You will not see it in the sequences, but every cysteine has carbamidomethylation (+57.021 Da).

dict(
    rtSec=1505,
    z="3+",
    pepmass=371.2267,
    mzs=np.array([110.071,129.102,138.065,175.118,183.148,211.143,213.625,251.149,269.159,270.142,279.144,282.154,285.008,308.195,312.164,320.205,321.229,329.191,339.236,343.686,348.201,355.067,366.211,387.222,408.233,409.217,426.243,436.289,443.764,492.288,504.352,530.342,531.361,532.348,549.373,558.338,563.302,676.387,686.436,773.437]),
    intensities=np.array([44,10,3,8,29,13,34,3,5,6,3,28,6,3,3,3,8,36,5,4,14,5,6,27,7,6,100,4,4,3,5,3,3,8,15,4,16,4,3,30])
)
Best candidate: KPLPLHPPGR (99%)
Formula: C52H86N16O11
Intensity explained: 89%
Source protein: Carbohydrate sulfotransferase 14 (CHST14, Q8NCH0)
Protein positions: 69-78
Protein's organism: Homo sapiens
Neutral mass: 1110.658 Da
Residues whose order the peaks leave open: P8-G9
Matched peaks: 426.243: y4, 110.071: imm. H, 329.191: y3, 213.625: y4++, 773.437: y7, 183.148: int. PL-CO, 282.154: y5++, 387.222: y7++, 563.302: y5, 549.373: b5, 348.201: int. PLH, 211.143: int. PL, 175.118: y1, 532.348: b5-NH3, 321.229: b3-H2O, 408.233: y4-H2O, 409.217: y4-NH3, 339.236: b3, 443.764: y8++, 676.387: y6, 558.338: int. PLPLH, 436.289: b4, 312.164: y3-NH3, 492.288: y9++, 308.195: int. PLP, 531.361: b5-H2O, 686.436: b6, 251.149: int. LH

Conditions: organism=Homo sapiens. The data were collected using HCD fragmentation.